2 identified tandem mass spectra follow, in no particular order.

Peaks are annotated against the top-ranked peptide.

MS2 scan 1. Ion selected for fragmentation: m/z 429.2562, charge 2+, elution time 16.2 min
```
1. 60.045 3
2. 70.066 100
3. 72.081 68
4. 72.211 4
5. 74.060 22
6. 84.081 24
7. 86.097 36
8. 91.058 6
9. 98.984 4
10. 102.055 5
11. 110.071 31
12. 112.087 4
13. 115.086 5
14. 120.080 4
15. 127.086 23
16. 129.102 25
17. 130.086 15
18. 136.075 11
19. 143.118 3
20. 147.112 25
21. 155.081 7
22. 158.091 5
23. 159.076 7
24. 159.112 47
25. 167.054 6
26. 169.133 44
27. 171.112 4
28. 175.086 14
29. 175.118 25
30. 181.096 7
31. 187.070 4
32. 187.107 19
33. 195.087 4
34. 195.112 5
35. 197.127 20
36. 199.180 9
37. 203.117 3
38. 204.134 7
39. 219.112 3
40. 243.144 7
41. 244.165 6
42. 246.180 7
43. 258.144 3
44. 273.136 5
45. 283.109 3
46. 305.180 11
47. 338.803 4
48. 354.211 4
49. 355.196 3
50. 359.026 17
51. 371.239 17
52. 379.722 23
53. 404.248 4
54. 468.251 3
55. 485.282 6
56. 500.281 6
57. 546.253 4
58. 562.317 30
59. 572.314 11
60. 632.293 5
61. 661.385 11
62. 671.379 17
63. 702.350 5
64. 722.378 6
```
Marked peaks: 147.11 -> y1+ +K; 204.13 -> y2+ +G; 305.18 -> y3+ +T; 404.25 -> y4+ +V; 562.32 -> y6+ +SA; 661.39 -> y7+ +V; 379.72 -> y8++ +P; 197.13 -> b2+ +VP; 129.10 -> y1-H2O+; 130.09 -> y1-NH3+; 187.11 -> y2-NH3+; 169.13 -> a2+; 143.12 -> internal AV-CO; 159.08 -> internal SA; 171.11 -> internal AV; 258.14 -> internal VSA; 355.20 -> internal PVSA; 60.05 -> imm. S; 70.07 -> imm. P; 72.08 -> imm. V; 74.06 -> imm. T; 84.08 -> imm. K-NH3
Best match: VPVSAVTGK (99%)

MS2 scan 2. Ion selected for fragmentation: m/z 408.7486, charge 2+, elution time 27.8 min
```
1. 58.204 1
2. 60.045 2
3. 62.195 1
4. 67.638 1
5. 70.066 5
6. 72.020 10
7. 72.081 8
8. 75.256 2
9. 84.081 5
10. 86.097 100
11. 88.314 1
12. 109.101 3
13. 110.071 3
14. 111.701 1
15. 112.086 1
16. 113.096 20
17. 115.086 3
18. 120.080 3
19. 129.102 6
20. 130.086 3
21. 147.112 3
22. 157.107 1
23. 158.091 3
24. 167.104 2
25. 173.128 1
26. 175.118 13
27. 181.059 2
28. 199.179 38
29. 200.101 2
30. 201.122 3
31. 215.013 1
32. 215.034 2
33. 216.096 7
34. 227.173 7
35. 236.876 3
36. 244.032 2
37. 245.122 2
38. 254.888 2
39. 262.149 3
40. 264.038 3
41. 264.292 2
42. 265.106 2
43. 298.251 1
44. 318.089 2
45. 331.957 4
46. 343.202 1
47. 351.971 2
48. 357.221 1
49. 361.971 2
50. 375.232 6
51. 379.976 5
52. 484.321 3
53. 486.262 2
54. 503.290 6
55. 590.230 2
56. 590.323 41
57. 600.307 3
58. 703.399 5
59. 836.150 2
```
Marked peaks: 175.12 -> y1+ +R; 262.15 -> y2+ +S; 375.23 -> y3+ +L; 503.29 -> y4+ +Q; 590.32 -> y5+ +S; 703.40 -> y6+ +L; 227.17 -> b2+ +LL; 157.11 -> y1-H2O+; 158.09 -> y1-NH3+; 245.12 -> y2-NH3+; 357.22 -> y3-H2O+; 486.26 -> y4-NH3+; 343.20 -> y6-H2O++; 199.18 -> a2+; 173.13 -> internal LS-CO; 201.12 -> internal LS; 216.10 -> internal SQ; 60.05 -> imm. S; 86.10 -> imm. L/I; 112.09 -> imm. R-NH3
Best match: LLSQLSR (90%)

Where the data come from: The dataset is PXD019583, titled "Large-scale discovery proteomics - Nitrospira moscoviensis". The biological source of the sample is Nitrospira moscoviensis. Protein digestion was performed with trypsin. Measured on Q Exactive.